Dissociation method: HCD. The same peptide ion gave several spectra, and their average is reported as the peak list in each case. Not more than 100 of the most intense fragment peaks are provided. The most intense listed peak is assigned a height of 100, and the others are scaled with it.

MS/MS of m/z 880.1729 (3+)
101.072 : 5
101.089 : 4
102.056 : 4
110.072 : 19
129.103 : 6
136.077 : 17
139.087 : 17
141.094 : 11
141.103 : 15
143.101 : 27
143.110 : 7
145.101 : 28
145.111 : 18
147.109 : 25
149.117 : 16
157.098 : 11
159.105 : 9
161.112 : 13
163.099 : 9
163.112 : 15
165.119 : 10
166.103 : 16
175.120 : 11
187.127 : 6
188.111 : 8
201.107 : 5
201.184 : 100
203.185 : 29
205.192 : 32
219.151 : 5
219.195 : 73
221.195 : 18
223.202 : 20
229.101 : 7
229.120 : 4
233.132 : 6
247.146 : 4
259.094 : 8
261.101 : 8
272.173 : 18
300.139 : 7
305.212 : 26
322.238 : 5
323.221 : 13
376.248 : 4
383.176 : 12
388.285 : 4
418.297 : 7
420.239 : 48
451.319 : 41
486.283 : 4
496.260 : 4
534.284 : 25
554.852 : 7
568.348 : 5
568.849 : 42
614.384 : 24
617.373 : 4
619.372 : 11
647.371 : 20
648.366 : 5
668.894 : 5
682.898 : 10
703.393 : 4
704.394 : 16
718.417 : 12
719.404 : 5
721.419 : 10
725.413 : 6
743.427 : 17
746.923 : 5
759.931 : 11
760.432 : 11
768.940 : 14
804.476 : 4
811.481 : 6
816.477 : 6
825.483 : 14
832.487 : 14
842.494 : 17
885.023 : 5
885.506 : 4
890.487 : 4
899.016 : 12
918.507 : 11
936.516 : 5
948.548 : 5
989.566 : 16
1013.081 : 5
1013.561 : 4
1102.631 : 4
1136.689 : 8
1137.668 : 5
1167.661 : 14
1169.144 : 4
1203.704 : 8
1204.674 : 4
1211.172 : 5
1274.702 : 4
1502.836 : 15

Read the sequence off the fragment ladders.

From precursor m/z 880.1729 and charge 3+, the neutral mass comes to 2637.497 Da.

The y series goes from the C-terminus, and its starting value is water plus a proton (19.018):
y1 451.319: +432.301 = K(+304.21)
y2 614.384: +163.065 = Y
y3 743.427: +129.043 = E
y4 842.494: +99.067 = V
y5 989.566: +147.072 = F
y7 1203.704: +214.138 = a gap (could be L/I + T, in either order)
y ion 1502.836: +299.132 = a gap (residues unknown)
What remains between the final y ion and the whole peptide (MH+)? 1135.67 = a gap (residues unknown)

b ladder, starting at 1.007 for a proton, read from the N-terminus:
b1 420.239: +419.232 = D with the terminal +304.21
b2 534.284: +114.045 = N
b3 647.371: +113.087 = L/I
b4 704.394: +57.023 = G
b5 1136.689: +432.295 = K(+304.21)

Together the steps give [iTRAQ8plex]-DNLGK[iTRAQ8plex][299.132][214.138]FVEYK[iTRAQ8plex], with each open stretch written as its mass. L is written for L/I.

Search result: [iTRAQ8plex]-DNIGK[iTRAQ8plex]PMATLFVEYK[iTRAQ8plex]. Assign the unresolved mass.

299.132 = PMA (calculated 299.130)
214.138 = TL (calculated 214.132)
Whole peptide: calculated 2637.497 Da, measured 2637.497.

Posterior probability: 99%
Peak annotations: 102.06: imm. E, 136.08: imm. Y, 300.14: PMA internal, 305.21: whole tag, 420.24: b1, 451.32: y1, 486.28: y5-H2O 2+, 534.28: b2, 568.85: b5 2+, 614.38: y2, 617.37: b6 2+, 619.37: a3, 647.37: b3, 648.37: b3 13C, 682.90: b7 2+, 703.39: y9 2+, 704.39: b4, 718.42: b8 2+, 725.41: y3-H2O, 743.43: y3, 759.93: b9-H2O 2+, 760.43: b9-NH3 2+, 768.94: b9 2+, 816.48: b10-H2O 2+, 825.48: b10 2+, 842.49: y4, 899.02: b11 2+, 948.55: b12 2+, 989.57: y5, 1013.08: b13 2+, 1136.69: b5, 1203.70: y7, 1502.84: y10